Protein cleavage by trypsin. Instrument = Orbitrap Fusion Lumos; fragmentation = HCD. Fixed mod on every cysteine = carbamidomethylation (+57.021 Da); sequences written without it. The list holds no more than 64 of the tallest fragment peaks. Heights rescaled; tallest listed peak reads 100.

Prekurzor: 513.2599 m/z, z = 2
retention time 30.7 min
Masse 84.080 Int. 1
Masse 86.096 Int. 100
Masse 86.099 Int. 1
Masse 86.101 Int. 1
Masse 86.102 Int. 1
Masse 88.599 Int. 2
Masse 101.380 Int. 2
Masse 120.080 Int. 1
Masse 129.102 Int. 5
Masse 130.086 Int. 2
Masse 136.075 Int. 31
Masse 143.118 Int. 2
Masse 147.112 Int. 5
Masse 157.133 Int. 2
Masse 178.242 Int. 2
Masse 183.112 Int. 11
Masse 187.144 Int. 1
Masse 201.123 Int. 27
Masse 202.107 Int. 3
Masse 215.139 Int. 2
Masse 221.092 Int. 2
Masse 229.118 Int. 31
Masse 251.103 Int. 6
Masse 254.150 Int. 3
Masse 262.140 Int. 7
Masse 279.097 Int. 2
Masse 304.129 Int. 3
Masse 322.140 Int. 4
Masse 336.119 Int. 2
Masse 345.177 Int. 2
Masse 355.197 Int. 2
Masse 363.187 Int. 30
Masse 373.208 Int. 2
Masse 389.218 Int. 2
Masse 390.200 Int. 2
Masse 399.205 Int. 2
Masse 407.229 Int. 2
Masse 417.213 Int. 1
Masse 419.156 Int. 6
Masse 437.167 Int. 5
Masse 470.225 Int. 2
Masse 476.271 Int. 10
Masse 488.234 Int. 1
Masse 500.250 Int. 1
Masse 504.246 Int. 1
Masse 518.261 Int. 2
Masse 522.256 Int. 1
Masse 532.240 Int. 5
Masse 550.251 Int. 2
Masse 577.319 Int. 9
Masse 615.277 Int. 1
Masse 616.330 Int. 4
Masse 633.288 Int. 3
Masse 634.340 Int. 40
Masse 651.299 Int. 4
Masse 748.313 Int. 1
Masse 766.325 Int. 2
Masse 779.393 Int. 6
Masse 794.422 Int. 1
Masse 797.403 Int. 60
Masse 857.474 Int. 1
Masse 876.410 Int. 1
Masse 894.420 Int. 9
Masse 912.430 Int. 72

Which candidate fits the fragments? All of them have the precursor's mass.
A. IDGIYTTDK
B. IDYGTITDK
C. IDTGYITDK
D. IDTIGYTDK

Which one? B, IDYGTITDK.

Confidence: 99%
Fragment matches: 147.112: y1; 262.140: y2; 363.187: y3; 476.271: y4; 577.319: y5; 634.340: y6; 797.403: y7; 399.205: y7++; 912.430: y8; 229.118: b2; 550.251: b5; 129.102: y1-H2O; 130.086: y1-NH3; 345.177: y3-H2O; 616.330: y6-H2O; 779.393: y7-H2O; 390.200: y7-H2O++; 894.420: y8-H2O; 532.240: b5-H2O; 201.123: a2; 522.256: a5; 187.144: internal-TI-CO; 215.139: internal-TI; 221.092: internal-YG; 251.103: internal-DY-CO; 279.097: internal-DY; 304.129: internal-YGT-H2O; 322.140: internal-YGT; 336.119: internal-DYG; 373.208: internal-GTIT; 437.167: internal-DYGT; 84.080: imm K-NH3; 86.096: imm L/I; 136.075: imm Y